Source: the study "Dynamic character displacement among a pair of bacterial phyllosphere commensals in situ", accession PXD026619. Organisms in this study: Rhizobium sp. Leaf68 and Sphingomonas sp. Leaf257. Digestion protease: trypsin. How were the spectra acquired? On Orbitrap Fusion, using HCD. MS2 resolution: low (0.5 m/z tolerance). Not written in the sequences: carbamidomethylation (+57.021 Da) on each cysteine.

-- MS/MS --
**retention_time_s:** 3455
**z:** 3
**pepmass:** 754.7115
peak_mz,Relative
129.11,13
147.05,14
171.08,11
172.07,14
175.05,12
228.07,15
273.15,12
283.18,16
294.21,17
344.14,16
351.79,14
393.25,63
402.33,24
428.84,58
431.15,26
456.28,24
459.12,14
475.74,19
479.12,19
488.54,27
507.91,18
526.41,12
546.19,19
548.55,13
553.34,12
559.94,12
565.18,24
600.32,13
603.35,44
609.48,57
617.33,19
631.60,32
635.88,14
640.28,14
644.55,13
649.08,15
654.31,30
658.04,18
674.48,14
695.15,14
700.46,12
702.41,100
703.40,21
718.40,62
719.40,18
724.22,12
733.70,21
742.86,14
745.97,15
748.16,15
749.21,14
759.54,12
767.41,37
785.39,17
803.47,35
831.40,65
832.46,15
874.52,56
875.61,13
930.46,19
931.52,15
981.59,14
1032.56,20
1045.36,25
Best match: RADIFVTATGNADVITADHM(+15.99)K
Confidence: 99%
Formula: C96H156N28O33S
Precursor mass error: +0.7 ppm
Intensity explained: 56%
Cleavages seen: 18 of 20
Source protein: Adenosylhomocysteinase (ahcY, A0ABU5LNU6)
Observed mass: 2261.113 Da
Order not fixed by the main ion series: R1-A2, N11-A12
Assignments:
147.05,y1 +K
294.21,y2 +M(+15.99)
431.15,y3 +H
546.19,y4 +D
617.33,y5 +A
718.40,y6 +T
831.40,y7 +I
930.46,y8 +V
644.55,y12++
695.15,y13++ +T
228.07,b2 +RA
172.07,b3++ +D
456.28,b4 +I
603.35,b5 +F
702.41,b6 +V
351.79,b6++
803.47,b7 +T
402.33,b7++
874.52,b8 +A
488.54,b9++ +T
1032.56,b10 +G
609.48,b12++ +NA
507.91,b10-H2O++
658.04,b13-H2O++
129.11,a1 or y1-H2O
600.32,b12-H2O++ or y5-NH3
703.40,b6 isotope
719.40,y6 isotope
832.46,y7 isotope
875.61,b8 isotope